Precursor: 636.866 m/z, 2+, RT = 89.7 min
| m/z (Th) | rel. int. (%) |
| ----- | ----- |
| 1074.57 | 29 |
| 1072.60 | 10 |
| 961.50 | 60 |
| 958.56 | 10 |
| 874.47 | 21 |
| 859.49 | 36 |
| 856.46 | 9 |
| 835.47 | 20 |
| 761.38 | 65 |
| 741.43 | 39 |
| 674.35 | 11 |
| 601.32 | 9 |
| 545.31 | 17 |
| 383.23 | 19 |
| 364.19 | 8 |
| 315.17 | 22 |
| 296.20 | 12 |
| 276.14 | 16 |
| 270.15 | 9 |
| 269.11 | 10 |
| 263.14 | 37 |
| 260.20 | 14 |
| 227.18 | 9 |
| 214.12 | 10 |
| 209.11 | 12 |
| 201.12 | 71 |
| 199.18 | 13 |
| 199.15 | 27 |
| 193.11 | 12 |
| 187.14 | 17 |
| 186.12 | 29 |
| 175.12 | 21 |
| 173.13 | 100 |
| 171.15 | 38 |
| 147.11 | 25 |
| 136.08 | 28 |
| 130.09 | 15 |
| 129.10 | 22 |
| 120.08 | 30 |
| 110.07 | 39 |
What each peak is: a2 = 173.13 | b2 = 201.12 | y8 = 859.49 | y1 = 147.11 | y1-H2O = 129.10 | b3 = 315.17 | y1-NH3 = 130.09 | y2 = 260.20 | y10 = 1072.60 | y9 = 958.56
Proposed sequence: SLNVGNVETVLK
How sure: very likely, 90%
Next best: nothing close
Modifications: none | Explained intensity: 32% | Bonds covered: 5 of 11 | From protein: Exocyst subunit (SEC10, A0A1D8PMS7) | Measured neutral mass: 1271.717 Da | Residues whose order the peaks leave open: S1-L2, G5-V10
Likely also present: LSISISEAEVAR (2+), giving y1 = 175.12 | y5 = 545.31 | y6 = 674.35 | y7 = 761.38 | y8 = 874.47 | y9 = 961.50

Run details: Species: Candida albicans. Experimental condition: material: isolated mitochondria; extract: FASP trypsin digest. Digestion was done with trypsin. Fragmentation: HCD; instrument: LTQ Orbitrap Elite.